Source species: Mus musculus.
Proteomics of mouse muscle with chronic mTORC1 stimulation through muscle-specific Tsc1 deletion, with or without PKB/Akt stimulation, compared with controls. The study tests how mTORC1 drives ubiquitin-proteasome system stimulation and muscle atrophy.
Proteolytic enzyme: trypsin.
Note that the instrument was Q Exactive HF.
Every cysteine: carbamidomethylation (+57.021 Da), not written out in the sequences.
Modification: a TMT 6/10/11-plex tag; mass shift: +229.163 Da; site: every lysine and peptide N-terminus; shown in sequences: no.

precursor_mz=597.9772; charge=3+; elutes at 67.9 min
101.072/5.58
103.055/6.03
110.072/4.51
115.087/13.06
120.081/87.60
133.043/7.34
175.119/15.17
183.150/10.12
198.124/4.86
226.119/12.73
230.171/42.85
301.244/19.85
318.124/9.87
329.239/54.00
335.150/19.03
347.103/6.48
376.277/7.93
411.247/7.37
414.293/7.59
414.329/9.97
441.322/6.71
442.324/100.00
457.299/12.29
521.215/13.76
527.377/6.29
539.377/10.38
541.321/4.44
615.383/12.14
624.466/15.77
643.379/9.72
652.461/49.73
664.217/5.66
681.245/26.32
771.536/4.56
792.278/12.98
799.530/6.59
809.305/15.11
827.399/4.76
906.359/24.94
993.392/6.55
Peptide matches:
  VIPLFSPQCGECR: 99%
PTMs: only the fixed ones; Formula: C75[13C]4H127N20[15N]O22S2; Calculated mass: 1790.9011 Da; Bond coverage: 11 of 12; Source protein: Alcohol dehydrogenase 1 (Adh1, P00329); Organism: Mus musculus; Measured neutral mass: 1790.910 Da
Ion assignments:
101.072/5.58 = imm. Q
103.055/6.03 = none
110.072/4.51 = none
115.087/13.06 = none
120.081/87.60 = imm. F
133.043/7.34 = imm. C(cam)
175.119/15.17 = y1
183.150/10.12 = none
198.124/4.86 = int. PQ-CO
226.119/12.73 = int. PQ
230.171/42.85 = intact tag
301.244/19.85 = a1
318.124/9.87 = y2-NH3
329.239/54.00 = b1
335.150/19.03 = y2
347.103/6.48 = int. CGE
376.277/7.93 = none
411.247/7.37 = none
414.293/7.59 = none
414.329/9.97 = a2
441.322/6.71 = none
442.324/100.00 = b2
457.299/12.29 = none
521.215/13.76 = y4
527.377/6.29 = none
539.377/10.38 = b3
541.321/4.44 = none
615.383/12.14 = none
624.466/15.77 = a4
643.379/9.72 = none
652.461/49.73 = b4
664.217/5.66 = y5-NH3
681.245/26.32 = y5
771.536/4.56 = a5
792.278/12.98 = y6-NH3
799.530/6.59 = b5
809.305/15.11 = y6
827.399/4.76 = none
906.359/24.94 = y7
993.392/6.55 = y8